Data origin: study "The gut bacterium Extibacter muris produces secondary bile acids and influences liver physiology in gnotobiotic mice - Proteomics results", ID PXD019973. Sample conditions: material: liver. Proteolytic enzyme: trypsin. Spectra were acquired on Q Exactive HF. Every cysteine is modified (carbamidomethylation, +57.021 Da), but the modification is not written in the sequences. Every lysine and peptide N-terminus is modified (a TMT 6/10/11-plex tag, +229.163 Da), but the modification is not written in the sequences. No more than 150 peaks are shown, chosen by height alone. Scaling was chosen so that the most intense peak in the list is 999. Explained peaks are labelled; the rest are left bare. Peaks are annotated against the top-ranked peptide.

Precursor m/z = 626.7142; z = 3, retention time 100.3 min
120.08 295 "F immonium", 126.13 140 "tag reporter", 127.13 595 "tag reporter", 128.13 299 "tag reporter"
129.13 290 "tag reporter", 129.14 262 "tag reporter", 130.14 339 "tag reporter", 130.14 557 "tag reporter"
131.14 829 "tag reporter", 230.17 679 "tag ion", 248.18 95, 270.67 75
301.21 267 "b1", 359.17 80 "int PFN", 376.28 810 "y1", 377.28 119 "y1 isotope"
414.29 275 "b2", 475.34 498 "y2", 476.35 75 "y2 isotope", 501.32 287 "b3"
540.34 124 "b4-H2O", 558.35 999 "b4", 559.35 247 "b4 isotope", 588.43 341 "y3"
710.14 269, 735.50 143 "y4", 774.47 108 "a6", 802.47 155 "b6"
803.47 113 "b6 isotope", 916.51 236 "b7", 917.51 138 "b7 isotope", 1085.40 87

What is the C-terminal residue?
The residue is lysine (K).

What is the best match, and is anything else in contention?
* AISGPFNVQFLVK [99%]

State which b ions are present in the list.
b1, b2, b3, b4, b6 and b7.

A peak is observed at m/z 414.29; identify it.
m/z 414.29 is labelled b2, which refers to the first 2 residues (AI), charge 1+.